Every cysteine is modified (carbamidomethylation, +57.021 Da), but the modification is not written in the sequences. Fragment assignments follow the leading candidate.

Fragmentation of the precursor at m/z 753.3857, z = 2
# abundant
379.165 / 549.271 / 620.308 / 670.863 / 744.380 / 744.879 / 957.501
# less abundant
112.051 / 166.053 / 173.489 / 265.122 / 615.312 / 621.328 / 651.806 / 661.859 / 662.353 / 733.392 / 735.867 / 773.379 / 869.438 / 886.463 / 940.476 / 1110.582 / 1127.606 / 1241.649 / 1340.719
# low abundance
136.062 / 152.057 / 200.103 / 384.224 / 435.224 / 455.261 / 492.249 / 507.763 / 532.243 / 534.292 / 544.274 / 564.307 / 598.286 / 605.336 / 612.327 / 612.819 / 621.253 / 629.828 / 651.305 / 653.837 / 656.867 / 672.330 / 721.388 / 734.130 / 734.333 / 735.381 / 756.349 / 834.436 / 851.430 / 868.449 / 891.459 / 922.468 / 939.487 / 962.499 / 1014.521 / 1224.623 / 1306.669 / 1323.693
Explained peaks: precursor-NH3(2+) at 744.879; precursor-H2O(2+) at 744.380; b14(2+) at 670.863; y6 at 620.308; y3 at 379.165; y5 at 549.271; b10 at 957.501; b13(2+) at 621.328; b9 at 886.463; b12 at 1127.606; y2 at 265.122; y1 at 166.053; b13 at 1241.649; b14-NH3(2+) at 662.353; y7 at 733.392; b9-NH3 at 869.438; b10-NH3 at 940.476; b14-H2O(2+) at 661.859; b8 at 773.379; b12-NH3 at 1110.582; b14 at 1340.719; b6 at 615.312; y9 at 891.459; b13-NH3 at 1224.623; y4 at 492.249; internal GLNV at 384.224; precursor-CH4SO(2+) at 721.388; b9-H2O at 868.449; b14-NH3 at 1323.693; b11 at 1014.521; b13-NH3(2+) at 612.819; b12(2+) at 564.307; b13-H2O(2+) at 612.327; y10 at 962.499; b2 at 200.103; y13 at 1306.669; y13(2+) at 653.837; b10-H2O at 939.487; b9-NH3(2+) at 435.224; b8-NH3 at 756.349; y8 at 834.436; y5-NH3 at 532.243; b5 at 544.274; b11(2+) at 507.763; b7 at 672.330; b6-NH3 at 598.286
Rank 1: QATKDAGTIAGLNVM(ox) (confidence 0.99)
Modifications: oxidation on M15
Formula: C62H108N18O23S
Calculated mass: 1504.7555 Da
Precursor mass error: +0.9 ppm
Explained intensity: 87%
Bond coverage: 11 of 14
Source protein: Endoplasmic reticulum chaperone BiP (HSPA5, P11021)
Location: 182-196
Taxon: Homo sapiens
Measured neutral mass: 1504.757 Da
Cleavage: one end was not made by the enzyme
Order not shown by the fragments: Q1-A2, T3-D5

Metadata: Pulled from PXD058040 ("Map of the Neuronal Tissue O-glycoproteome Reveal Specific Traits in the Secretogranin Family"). Sampled organism(s): Homo sapiens. Recorded for this sample: strain: SH-SY5Y; material: conditioned culture medium (secretome); genotype: wild type; medium: serum-free RPMI. enzyme=trypsin. Precursors were fragmented using HCD; instrument: Orbitrap Fusion.